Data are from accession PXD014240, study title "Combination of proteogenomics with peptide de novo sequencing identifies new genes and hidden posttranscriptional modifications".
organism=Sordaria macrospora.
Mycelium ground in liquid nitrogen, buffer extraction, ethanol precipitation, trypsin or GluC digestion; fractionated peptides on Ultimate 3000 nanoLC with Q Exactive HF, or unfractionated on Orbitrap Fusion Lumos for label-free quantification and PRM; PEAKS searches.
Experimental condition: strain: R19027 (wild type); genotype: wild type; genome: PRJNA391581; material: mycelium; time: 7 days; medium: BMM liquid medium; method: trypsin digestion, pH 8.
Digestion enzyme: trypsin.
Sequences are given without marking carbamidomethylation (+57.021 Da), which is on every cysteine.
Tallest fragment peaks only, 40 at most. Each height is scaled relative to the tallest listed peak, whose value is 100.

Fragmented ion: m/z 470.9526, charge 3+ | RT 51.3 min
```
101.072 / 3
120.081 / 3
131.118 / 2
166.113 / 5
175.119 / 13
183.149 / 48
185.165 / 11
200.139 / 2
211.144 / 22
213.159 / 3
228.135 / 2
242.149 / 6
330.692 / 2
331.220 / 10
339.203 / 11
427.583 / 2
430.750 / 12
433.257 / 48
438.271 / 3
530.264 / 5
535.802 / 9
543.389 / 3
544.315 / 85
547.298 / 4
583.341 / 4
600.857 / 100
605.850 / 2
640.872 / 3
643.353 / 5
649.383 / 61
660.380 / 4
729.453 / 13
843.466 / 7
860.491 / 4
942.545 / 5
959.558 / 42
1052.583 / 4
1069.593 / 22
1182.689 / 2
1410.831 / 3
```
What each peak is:
y1	175.119
y2	331.220
y2++	166.113
y4	547.298
y5	660.380
y5++	330.692
y7	860.491
y7++	430.750
y8	959.558
y9++	544.315
y10++	600.857
y11++	649.383
y11+++	433.257
b2	211.144
y4-NH3	530.264
y5-NH3	643.353
y7-NH3	843.466
y8-NH3	942.545
y9-NH3++	535.802
y10-H2O	1182.689
y11-NH3++	640.872
a2	183.149
internal-QV-CO	200.139
internal-QV	228.135
internal-LQ	242.149
internal-PLQ	339.203
internal-PLQV	438.271
imm. Q	101.072
Top hit: LPLQVSILSERR
Match probability: 0.99
Also possible: nothing close
Calculated mass: 1409.8354 Da | Bond coverage: 9 of 11 | Observed mass: 1409.836 Da